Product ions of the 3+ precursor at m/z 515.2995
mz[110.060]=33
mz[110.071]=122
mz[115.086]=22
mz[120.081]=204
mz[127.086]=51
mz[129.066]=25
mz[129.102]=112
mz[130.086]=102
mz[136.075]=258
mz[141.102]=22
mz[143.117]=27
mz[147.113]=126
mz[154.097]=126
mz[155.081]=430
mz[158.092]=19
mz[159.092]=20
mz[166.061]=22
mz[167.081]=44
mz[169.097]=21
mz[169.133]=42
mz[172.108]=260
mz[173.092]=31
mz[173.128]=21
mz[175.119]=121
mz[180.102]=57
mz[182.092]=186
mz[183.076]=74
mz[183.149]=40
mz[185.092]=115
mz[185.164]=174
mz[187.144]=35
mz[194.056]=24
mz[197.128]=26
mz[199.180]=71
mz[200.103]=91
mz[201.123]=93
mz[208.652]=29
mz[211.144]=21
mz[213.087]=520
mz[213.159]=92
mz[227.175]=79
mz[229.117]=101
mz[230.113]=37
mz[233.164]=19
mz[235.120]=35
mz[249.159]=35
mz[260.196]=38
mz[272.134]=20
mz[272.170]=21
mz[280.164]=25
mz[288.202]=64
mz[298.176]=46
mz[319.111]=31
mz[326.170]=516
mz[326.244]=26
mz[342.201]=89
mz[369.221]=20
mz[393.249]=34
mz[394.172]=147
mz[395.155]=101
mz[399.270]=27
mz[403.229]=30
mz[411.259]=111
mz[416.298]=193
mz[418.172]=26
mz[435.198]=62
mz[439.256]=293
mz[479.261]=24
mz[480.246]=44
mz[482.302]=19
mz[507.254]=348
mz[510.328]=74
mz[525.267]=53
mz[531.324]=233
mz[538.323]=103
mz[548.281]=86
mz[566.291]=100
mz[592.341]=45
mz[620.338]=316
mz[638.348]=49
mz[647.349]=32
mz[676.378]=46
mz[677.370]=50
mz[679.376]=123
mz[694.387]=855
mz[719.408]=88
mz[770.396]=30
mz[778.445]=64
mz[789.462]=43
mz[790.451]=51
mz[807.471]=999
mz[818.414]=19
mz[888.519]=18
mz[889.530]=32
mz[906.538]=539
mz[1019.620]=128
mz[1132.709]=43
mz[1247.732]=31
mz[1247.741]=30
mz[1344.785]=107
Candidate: QAPDLLVLYDRLK (near certain, 99%)
Explained intensity: 74%
Bonds covered: 11 of 12
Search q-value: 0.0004
Neutral mass: 1542.877 Da
Stretches of unproven order: Q1-A2
Peaks accounted for: 147.113 is y1, 260.196 is y2, 416.298 is y3, 208.652 is y3²⁺, 531.324 is y4, 694.387 is y5, 807.471 is y6, 906.538 is y7, 1019.620 is y8, 1132.709 is y9, 1247.732 is y10, 1344.785 is y11, 200.103 is b2, 525.267 is b5, 638.348 is b6, 129.102 is y1-H2O, 130.086 is y1-NH3, 399.270 is y3-NH3, 676.378 is y5-H2O, 789.462 is y6-H2O, 790.451 is y6-NH3, 182.092 is b2-H2O, 183.076 is b2-NH3, 394.172 is b4-H2O, 395.155 is b4-NH3, 507.254 is b5-H2O, 620.338 is b6-H2O, 719.408 is b7-H2O, 172.108 is a2, 141.102 is internal AP-CO, 169.097 is internal AP, 185.092 is internal PD-CO, 185.164 is internal LV-CO, 199.180 is internal LL-CO, 201.123 is internal DL-CO, 213.087 is internal PD, 213.159 is internal LV, 227.175 is internal LL, 229.117 is internal DL, 272.134 is internal DR, 326.170 is internal PDL, 326.244 is internal LLV, 342.201 is internal DLL, 435.198 is internal YDR, 439.256 is internal PDLL, 538.323 is internal PDLLV, 548.281 is internal LYDR, 136.075 is imm. Y

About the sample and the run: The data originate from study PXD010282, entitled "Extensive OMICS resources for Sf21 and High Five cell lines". Species in the dataset: Spodoptera frugiperda and Trichoplusia ni. Proteolysis: trypsin. Fragments with a clear isotope pattern were recalculated as singly charged ions.